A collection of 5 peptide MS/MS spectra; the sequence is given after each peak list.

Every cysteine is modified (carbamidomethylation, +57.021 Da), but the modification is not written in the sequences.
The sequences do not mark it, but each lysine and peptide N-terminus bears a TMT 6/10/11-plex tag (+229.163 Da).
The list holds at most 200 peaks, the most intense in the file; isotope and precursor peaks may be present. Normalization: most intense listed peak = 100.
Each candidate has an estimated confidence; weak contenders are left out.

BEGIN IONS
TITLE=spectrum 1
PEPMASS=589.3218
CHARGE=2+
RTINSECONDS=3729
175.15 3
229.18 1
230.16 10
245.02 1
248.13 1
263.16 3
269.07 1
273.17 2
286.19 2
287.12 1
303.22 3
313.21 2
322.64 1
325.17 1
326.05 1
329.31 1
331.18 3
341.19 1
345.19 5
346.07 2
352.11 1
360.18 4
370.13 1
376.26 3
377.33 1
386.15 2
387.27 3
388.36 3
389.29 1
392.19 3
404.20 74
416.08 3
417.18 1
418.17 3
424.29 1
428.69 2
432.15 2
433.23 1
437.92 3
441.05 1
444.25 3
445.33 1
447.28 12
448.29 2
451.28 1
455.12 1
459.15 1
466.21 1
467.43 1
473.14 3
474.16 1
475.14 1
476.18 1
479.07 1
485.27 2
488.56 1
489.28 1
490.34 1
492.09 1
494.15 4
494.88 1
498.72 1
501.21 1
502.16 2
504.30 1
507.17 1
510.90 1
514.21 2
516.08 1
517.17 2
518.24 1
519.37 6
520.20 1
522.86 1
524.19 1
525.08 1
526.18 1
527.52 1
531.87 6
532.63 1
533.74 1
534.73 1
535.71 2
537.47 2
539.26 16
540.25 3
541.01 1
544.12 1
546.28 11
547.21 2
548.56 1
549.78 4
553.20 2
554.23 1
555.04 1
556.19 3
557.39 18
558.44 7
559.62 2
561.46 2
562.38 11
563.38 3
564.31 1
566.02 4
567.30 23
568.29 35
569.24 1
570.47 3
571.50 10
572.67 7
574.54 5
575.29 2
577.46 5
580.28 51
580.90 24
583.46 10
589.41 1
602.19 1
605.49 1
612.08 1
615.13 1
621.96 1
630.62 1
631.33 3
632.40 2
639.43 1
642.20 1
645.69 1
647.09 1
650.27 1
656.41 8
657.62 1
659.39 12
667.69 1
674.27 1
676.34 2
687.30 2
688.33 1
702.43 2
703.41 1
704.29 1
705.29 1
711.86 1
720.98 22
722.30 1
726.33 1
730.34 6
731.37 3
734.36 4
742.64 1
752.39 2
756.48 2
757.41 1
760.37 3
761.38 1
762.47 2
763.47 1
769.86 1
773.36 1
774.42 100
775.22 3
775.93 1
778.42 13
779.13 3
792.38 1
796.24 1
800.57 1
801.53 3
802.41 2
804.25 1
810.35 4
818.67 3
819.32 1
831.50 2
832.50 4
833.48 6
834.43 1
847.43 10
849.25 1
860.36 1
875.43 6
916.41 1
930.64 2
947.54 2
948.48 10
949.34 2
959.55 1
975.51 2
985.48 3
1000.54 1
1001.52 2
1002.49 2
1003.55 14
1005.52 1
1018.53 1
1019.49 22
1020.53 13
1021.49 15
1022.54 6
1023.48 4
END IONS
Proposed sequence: TSQIDTQR
P(correct): 99%
Calculated mass: 1176.6302 Da | Intensity explained: 35%
Annotated peaks:
- 774.42: b5
- 404.20: y3
- 580.28: prec-H2O^2+
- 1003.55: b7
- 659.39: b4
- 546.28: b3
- 847.43: y7
- 875.43: b6
- 760.37: y6
- 331.18: b1
- 775.22: b5 iso1
- 387.27: y3-NH3
- 985.48: b7-H2O
- 175.15: y1
- 418.17: b2
- 286.19: y2-NH3
- 756.48: b5-H2O
- 547.21: b3 iso1
- 761.38: y6 iso1

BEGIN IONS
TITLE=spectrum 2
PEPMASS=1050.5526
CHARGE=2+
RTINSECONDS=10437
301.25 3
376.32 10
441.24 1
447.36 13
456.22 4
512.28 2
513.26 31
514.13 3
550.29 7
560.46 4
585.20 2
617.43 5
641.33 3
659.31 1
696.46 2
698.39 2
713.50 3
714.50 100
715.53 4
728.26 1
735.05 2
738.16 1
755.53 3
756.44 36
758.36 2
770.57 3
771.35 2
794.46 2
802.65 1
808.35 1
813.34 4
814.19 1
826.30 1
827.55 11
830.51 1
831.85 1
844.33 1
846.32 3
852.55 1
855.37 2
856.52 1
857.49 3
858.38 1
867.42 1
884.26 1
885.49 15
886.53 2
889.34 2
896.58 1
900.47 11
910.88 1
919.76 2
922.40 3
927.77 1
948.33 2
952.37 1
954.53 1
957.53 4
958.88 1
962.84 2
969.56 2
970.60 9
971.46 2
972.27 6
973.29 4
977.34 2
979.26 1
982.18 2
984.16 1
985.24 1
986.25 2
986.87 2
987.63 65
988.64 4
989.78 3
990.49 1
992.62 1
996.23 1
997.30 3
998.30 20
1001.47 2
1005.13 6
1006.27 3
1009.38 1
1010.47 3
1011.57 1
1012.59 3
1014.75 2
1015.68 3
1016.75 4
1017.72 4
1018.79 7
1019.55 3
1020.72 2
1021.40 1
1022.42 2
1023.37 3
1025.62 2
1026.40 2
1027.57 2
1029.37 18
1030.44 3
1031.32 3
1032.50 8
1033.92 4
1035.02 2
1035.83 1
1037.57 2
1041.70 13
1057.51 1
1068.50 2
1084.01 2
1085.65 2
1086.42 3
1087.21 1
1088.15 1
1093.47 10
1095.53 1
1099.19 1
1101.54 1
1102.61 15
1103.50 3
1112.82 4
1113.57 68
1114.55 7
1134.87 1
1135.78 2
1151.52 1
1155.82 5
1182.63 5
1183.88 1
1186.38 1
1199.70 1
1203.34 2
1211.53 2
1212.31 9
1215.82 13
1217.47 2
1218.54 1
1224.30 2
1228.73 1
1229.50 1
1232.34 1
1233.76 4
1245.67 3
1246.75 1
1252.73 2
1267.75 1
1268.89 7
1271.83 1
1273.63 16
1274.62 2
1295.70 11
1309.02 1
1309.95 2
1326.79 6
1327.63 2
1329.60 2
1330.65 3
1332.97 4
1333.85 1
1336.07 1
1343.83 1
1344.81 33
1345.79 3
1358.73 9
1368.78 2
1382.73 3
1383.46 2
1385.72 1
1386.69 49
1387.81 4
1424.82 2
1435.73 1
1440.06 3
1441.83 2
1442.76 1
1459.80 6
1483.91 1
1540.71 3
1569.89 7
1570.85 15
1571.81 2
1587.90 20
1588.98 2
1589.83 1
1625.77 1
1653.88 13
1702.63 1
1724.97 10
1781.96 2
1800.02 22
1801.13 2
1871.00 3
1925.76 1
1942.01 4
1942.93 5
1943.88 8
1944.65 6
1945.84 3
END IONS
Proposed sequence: APDQDEIDCLPGLAK
P(correct): 99%
Calculated mass: 2099.0975 Da | Intensity explained: 62%
Annotated peaks:
- 714.50: y5
- 1113.57: b8
- 987.63: y7
- 1386.69: b10
- 756.44: b5
- 1344.81: y10
- 513.26: b3
- 1800.02: y14
- 1587.90: y12
- 1273.63: b9
- 885.49: b6
- 1102.61: y8
- 1570.85: y12-NH3
- 447.36: y2
- 1041.70: prec-H2O^2+
- 1215.82: y9
- 1653.88: b13
- 827.55: y6
- 900.47: y14^2+
- 376.32: y1
- 1724.97: b14
- 970.60: y7-NH3
- 1358.73: a10
- 1114.55: b8 iso1
- 1569.89: y12-H2O
- 1459.80: y11
- 1326.79: y10-H2O
- 617.43: y4
- 1387.81: b10 iso1
- 988.64: y7 iso1
- 715.53: y5 iso1
- 560.46: y3
- 301.25: b1
- 1345.79: y10 iso1
- 641.33: b4
- 1540.71: b12
- 514.13: b3 iso1
- 857.49: a6
- 1103.50: y8 iso1
- 886.53: b6 iso1
- 696.46: y5-H2O
- 1571.81: y12-NH3 iso1
- 1801.13: y14 iso1
- 1327.63: y10-H2O iso1
- 971.46: y7-NH3 iso1
- 1274.62: b9 iso1
- 1588.98: y12 iso1

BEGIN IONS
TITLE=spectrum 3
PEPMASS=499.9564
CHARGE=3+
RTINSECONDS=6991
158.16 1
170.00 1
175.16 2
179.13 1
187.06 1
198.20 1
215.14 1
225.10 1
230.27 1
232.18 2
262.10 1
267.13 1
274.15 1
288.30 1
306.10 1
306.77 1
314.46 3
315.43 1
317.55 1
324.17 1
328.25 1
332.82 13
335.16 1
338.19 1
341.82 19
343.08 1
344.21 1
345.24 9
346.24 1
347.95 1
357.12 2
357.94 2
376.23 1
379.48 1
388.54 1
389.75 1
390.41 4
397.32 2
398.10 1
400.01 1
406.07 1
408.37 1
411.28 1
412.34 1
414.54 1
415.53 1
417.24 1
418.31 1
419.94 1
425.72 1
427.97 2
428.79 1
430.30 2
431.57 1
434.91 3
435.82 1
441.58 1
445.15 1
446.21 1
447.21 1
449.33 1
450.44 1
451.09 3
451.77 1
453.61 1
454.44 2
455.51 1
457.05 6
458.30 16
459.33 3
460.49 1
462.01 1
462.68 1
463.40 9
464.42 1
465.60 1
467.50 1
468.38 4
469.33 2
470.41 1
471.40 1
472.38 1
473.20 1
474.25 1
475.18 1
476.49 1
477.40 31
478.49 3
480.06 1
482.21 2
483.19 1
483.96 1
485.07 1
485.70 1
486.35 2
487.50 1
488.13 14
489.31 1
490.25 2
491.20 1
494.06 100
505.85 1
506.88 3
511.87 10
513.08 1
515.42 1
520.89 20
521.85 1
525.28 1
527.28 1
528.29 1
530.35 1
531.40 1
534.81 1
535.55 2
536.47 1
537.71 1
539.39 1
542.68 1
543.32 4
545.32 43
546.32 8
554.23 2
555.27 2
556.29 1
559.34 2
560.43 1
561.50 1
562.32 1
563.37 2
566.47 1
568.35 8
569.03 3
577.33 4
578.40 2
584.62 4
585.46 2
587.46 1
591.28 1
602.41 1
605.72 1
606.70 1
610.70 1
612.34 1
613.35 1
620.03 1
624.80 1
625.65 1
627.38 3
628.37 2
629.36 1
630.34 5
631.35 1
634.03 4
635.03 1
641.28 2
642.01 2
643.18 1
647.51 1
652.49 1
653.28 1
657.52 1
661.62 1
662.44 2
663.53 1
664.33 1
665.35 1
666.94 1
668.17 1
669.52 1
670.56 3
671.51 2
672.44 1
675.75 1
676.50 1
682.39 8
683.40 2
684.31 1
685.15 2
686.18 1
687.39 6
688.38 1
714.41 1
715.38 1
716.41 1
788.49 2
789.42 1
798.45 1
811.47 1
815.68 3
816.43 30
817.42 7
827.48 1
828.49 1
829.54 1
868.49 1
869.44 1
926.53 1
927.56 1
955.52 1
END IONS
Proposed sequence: ISLSGEHSIIGR
P(correct): 99%
Calculated mass: 1496.8514 Da | Intensity explained: 65%
Annotated peaks:
- 494.06: prec-H2O^3+
- 545.32: y5
- 477.40: b7^2+
- 816.43: b6
- 520.89: b8^2+
- 341.82: y6^2+
- 458.30: y4
- 332.82: y6-H2O^2+
- 511.87: b8-H2O^2+
- 345.24: y3
- 546.32: y5 iso1
- 682.39: y6
- 568.35: b9-H2O^2+
- 817.42: b6 iso1
- 687.39: b5
- 630.34: b4
- 543.32: b3
- 634.03: b10^2+
- 577.33: b9^2+
- 459.33: y4 iso1
- 434.91: y8^2+
- 232.18: y2
- 430.30: b2
- 683.40: y6 iso1
- 631.35: b4 iso1
- 688.38: b5 iso1

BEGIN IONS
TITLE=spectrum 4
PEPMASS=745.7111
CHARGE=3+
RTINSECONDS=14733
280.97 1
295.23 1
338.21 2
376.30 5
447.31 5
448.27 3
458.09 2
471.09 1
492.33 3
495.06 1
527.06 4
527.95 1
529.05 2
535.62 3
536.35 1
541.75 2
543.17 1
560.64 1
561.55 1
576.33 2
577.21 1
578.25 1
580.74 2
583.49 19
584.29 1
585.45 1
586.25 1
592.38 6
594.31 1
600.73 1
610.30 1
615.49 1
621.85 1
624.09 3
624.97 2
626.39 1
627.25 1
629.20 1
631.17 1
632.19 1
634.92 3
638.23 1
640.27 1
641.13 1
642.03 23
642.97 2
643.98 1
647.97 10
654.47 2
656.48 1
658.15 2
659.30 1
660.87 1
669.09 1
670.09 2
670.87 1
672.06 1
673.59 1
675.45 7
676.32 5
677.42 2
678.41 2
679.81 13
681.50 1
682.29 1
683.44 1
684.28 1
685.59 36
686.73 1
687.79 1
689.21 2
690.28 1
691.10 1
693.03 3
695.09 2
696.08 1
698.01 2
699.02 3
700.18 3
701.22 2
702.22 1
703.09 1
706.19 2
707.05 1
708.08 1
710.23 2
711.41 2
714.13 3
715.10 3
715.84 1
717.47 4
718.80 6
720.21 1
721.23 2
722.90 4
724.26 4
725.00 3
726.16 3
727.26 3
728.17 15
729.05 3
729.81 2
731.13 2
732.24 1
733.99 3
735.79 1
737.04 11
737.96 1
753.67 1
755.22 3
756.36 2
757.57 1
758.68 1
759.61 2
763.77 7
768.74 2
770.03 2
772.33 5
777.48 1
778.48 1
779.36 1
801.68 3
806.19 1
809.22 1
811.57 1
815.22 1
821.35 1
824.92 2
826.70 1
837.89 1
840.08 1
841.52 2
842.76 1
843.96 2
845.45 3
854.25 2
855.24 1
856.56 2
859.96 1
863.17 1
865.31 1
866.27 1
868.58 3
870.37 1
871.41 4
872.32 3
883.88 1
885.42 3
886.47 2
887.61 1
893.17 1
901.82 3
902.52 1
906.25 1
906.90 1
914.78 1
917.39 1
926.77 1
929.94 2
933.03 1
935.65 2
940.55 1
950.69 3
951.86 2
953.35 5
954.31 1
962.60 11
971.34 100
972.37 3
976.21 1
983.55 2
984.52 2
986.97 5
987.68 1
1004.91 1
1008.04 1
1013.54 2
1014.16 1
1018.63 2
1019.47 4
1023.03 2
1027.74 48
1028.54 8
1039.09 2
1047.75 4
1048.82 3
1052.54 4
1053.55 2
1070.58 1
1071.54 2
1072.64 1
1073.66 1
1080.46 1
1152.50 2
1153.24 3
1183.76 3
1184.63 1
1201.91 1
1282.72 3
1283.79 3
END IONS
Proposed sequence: DLPSIDLSLVNEDDNAIY
P(correct): 90%
Calculated mass: 2234.1157 Da | Intensity explained: 31%
Annotated peaks:
- 971.34: b16^2+
- 1027.74: b17^2+
- 642.03: b10^2+
- 583.49: b9-H2O^2+
- 953.35: y8
- 1282.72: b10
- 1183.76: b9
- 1283.79: b10 iso1
- 1184.63: b9 iso1
- 954.31: y8 iso1

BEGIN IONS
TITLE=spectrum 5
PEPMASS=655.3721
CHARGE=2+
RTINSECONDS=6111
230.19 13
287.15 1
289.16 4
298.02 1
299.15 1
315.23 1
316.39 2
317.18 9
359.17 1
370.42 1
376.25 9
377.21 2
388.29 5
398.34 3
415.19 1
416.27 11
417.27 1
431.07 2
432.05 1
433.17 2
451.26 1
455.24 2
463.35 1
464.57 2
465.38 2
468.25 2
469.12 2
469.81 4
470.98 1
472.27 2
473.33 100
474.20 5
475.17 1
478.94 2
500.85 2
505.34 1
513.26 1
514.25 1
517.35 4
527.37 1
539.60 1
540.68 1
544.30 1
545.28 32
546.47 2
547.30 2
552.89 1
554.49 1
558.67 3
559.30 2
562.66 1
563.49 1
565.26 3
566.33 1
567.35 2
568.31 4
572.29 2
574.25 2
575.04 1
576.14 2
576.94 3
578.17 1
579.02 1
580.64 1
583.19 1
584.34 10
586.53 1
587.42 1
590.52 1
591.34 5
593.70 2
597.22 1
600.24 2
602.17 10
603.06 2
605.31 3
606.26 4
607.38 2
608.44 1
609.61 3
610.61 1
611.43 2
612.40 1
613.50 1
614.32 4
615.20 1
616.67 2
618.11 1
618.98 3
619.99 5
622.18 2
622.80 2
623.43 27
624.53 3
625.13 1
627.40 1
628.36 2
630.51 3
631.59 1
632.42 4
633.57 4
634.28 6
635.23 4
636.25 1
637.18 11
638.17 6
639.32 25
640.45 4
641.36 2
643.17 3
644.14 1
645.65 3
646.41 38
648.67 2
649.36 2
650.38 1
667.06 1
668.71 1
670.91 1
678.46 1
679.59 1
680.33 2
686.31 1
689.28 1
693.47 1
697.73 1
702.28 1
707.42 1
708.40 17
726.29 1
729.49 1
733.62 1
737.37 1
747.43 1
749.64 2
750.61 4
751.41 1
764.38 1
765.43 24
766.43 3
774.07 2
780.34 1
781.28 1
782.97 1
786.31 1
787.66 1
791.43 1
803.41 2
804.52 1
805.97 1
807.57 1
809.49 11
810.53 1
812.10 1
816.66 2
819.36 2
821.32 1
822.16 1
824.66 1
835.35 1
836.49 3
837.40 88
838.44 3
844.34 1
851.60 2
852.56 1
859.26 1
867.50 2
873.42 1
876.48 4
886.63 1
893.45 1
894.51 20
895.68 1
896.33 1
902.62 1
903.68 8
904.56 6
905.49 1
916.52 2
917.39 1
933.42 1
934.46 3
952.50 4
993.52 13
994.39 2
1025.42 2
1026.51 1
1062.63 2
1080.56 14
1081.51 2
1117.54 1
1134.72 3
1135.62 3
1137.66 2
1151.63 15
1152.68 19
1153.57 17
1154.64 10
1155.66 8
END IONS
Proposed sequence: SVEYEPK
P(correct): 99%
Calculated mass: 1308.7331 Da | Intensity explained: 47%
Annotated peaks:
- 473.33: y2
- 837.40: b5
- 646.41: prec-H2O^2+
- 545.28: b3
- 765.43: y4
- 894.51: y5
- 708.40: b4
- 993.52: y6
- 416.27: b2
- 584.34: y3-H2O
- 376.25: y1
- 317.18: b1
- 474.20: y2 iso1
- 388.29: a2
- 876.48: y5-H2O
- 517.35: a3
- 289.16: a1
- 398.34: b2-H2O
- 838.44: b5 iso1
- 766.43: y4 iso1
- 934.46: b6
- 377.21: y1 iso1
- 546.47: b3 iso1
- 994.39: y6 iso1
- 895.68: y5 iso1
- 417.27: b2 iso1

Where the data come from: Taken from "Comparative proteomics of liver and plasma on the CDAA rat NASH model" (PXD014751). Taxon: Rattus norvegicus. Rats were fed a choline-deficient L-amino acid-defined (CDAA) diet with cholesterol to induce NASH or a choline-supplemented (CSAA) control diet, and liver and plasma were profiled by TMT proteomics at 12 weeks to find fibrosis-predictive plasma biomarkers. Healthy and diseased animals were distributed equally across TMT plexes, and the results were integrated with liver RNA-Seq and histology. Recorded for this sample: strain: Han Wistar (RjHan:WI); time: 12 weeks on diet; diet: CDAA and CSAA animals mixed in one TMT plex. Digestion enzyme: trypsin. Data were collected with CID fragmentation on Orbitrap Fusion Lumos. Fragment tolerance: 0.5 m/z.